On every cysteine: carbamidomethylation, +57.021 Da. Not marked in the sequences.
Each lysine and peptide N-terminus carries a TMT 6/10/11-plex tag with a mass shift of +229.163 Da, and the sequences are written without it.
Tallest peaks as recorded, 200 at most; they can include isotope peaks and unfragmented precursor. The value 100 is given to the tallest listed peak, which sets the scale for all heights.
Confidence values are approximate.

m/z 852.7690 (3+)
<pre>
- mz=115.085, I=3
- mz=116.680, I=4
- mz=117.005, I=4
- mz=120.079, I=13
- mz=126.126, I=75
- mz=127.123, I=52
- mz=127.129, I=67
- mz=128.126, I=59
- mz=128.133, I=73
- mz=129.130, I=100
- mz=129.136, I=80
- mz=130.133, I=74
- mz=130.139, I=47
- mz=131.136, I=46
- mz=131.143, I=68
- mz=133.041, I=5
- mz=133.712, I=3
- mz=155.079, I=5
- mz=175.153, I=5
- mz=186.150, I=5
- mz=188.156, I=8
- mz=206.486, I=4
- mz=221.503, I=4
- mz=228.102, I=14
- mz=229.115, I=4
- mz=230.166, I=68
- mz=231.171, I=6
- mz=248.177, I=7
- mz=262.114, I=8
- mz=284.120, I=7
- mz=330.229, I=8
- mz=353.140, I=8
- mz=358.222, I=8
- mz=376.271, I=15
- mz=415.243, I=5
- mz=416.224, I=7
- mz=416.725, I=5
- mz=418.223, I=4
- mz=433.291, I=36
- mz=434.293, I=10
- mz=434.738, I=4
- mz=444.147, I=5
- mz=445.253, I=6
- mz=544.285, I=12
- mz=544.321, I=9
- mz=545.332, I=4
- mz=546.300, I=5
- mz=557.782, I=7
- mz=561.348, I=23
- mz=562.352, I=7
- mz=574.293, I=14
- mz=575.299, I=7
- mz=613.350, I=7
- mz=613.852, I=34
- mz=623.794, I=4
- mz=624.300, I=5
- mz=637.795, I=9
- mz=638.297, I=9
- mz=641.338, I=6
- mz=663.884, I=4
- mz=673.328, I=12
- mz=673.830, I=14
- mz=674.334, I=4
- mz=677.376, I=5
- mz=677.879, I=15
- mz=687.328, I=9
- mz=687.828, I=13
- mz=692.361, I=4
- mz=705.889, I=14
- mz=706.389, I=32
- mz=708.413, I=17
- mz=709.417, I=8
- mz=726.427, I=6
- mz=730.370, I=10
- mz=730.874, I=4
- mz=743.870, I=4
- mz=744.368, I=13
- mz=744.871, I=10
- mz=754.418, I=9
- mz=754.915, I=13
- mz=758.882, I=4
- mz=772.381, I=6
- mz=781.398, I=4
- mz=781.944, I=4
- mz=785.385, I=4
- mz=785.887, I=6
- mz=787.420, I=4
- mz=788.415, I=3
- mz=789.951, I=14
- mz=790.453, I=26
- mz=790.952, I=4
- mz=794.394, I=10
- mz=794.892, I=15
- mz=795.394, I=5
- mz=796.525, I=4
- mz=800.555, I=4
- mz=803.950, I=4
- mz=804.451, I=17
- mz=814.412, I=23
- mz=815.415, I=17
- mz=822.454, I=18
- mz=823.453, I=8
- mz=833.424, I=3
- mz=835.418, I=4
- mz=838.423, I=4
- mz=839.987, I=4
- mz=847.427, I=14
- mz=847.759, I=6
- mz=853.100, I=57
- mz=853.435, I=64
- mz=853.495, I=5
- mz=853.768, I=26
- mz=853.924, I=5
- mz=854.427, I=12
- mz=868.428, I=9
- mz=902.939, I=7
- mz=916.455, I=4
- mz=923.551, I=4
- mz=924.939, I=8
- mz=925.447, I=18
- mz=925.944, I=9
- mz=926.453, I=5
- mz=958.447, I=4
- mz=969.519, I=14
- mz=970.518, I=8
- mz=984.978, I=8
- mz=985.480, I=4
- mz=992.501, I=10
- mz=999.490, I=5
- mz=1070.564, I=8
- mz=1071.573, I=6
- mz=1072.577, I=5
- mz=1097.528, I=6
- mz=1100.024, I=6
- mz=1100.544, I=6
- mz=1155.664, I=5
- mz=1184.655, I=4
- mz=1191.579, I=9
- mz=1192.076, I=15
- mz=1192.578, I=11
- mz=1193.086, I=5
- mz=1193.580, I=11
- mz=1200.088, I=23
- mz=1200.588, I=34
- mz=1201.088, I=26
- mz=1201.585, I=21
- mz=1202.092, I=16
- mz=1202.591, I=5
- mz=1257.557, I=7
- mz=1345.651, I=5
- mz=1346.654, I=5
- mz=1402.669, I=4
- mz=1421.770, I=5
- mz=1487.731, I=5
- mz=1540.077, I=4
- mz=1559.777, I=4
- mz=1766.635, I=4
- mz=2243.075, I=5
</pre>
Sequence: QSETRPGECVLTFNFQGK (high)
Elemental formula: C106[13C]8H180N28[15N]2O34S; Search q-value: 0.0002; Species: Mus musculus; Precursor neutral mass: 2555.285 Da
Fragment matches: imm. F = 120.079 | tag reporter = 126.126 | tag reporter = 127.123 | tag reporter = 127.129 | tag reporter = 128.126 | tag reporter = 128.133 | tag reporter = 129.130 | tag reporter = 129.136 | tag reporter = 130.133 | tag reporter = 130.139 | tag reporter = 131.136 | tag reporter = 131.143 | imm. C(cam) = 133.041 | whole tag = 230.166 | whole tag iso1 = 231.171 | int(PGE) = 284.120 | a1 = 330.229 | b1 = 358.222 | y1 = 376.271 | b5^2 = 416.224 | b5^2 iso1 = 416.725 | y2 = 433.291 | y2 iso1 = 434.293 | int(PGEC) = 444.147 | b2 = 445.253 | y3-NH3 = 544.321 | a3 = 546.300 | b8^2 = 557.782 | y3 = 561.348 | y3 iso1 = 562.352 | b3 = 574.293 | b3 iso1 = 575.299 | b9^2 = 637.795 | b9^2 iso1 = 638.297 | b10^2 = 687.328 | b10^2 iso1 = 687.828 | y4 = 708.413 | y4 iso1 = 709.417 | b11^2 = 743.870 | b12-H2O^2 = 785.385 | b12-NH3^2 = 785.887 | b12^2 = 794.394 | b12^2 iso1 = 794.892 | b12^2 iso2 = 795.394 | b5-NH3 = 814.412 | b5-NH3 iso1 = 815.415 | y5 = 822.454 | y5 iso1 = 823.453 | y13-H2O^2 = 854.427 | b14^2 = 924.939 | y6 = 969.519 | y6 iso1 = 970.518 | y7 = 1070.564 | y7 iso1 = 1071.573 | y7 iso2 = 1072.577 | b8-NH3 = 1097.528 | b9-NH3 = 1257.557

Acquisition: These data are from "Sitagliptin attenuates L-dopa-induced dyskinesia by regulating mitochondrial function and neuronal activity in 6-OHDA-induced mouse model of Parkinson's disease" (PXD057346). organism=Mus musculus. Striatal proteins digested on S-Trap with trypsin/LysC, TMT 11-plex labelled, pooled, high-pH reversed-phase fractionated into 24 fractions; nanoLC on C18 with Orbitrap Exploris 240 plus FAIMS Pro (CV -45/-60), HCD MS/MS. Sample details: run type: fraction series; material: striatum; mixed conditions: vehicle + L-dopa and sitagliptin + L-dopa; fraction: fraction 07. The sample was digested using trypsin. Spectra were recorded on Orbitrap Exploris 240 using HCD fragmentation.